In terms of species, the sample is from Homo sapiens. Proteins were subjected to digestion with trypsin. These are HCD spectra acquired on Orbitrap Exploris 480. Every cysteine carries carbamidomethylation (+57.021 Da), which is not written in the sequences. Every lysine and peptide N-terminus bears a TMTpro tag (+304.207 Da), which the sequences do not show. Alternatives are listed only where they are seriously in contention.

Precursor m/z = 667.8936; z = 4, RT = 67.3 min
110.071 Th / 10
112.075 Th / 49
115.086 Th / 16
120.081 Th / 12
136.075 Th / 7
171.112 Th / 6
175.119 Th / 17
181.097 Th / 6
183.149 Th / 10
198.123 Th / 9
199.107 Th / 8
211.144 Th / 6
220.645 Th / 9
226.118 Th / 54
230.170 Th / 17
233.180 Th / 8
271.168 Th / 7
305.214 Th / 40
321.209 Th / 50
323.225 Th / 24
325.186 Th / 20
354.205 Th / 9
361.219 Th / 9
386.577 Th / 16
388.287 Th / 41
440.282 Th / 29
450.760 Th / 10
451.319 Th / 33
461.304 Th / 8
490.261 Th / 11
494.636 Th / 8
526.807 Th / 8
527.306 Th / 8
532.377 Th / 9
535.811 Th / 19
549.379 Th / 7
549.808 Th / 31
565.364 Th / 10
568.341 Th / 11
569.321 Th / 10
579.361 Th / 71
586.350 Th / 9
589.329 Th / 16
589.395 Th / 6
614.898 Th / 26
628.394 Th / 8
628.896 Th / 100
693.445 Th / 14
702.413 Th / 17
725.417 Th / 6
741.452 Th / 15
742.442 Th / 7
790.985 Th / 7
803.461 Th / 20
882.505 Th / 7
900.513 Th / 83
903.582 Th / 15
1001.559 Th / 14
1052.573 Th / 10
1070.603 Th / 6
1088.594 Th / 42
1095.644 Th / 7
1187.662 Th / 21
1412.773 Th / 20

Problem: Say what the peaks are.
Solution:
175.119  y1
361.219  y3
490.261  y4
589.329  y5
702.413  y6
803.461  y7
900.513  y8
450.760  y8^2+
1001.559  y9
1088.594  y10
1187.662  y11
1412.773  y13
569.321  b2
725.417  b3
579.361  b4^2+
386.577  b4^3+
628.896  b5^2+
741.452  b7^2+
494.636  b7^3+
790.985  b8^2+
882.505  y8-H2O
440.282  a1
171.112  internal-TP-CO
181.097  internal-TP-H2O
198.123  internal-PQ-CO
199.107  internal-TP
226.118  internal-PQ
325.186  internal-VPQ
532.377  internal-KV
136.075  immonium Y
305.214  tag ion

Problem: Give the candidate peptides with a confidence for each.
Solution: YTRKVPQVSTPTLVEVSR (confidence 99%)

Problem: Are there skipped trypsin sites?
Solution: 2 (after R3 and K4).

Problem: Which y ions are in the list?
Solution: y1, y3, y4, y5, y6, y7, y8, y9, y10, y11 and y13.

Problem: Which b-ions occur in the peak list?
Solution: b2, b3, b4, b5, b7 and b8.